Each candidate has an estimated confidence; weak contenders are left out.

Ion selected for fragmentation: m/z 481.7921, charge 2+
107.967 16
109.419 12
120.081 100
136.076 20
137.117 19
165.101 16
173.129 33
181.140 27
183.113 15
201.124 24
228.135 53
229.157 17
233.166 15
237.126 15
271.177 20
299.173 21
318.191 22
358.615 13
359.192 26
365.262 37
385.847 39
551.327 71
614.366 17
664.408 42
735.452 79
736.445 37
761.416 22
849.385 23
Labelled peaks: 181.140: y1 | 228.135: b3 | 271.177: a4 | 299.173: b4 | 365.262: y3 | 551.327: y5 | 664.408: y6 | 735.452: y7
Assignment: GAVAIADAIR(+6)
How sure: near certain
Modifications: a heavy SILAC label on R10 | Calculated mass: 961.5652 Da | Intensity explained: 41% | Protein match: Ran GTPase-activating protein 1 (RANGAP1, P46060) | Residues: 280-289 | Species: Homo sapiens | Residues the ladder does not order: G1-V3, A6-D7, A8-I9

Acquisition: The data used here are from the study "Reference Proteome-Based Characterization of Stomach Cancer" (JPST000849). Species of origin: Homo sapiens. Experimental condition: strain: MKN-74; material: cells; health: stomach cancer; fraction: fraction 7. Digested with trypsin. Acquisition details: instrument Q Exactive, fragmentation HCD.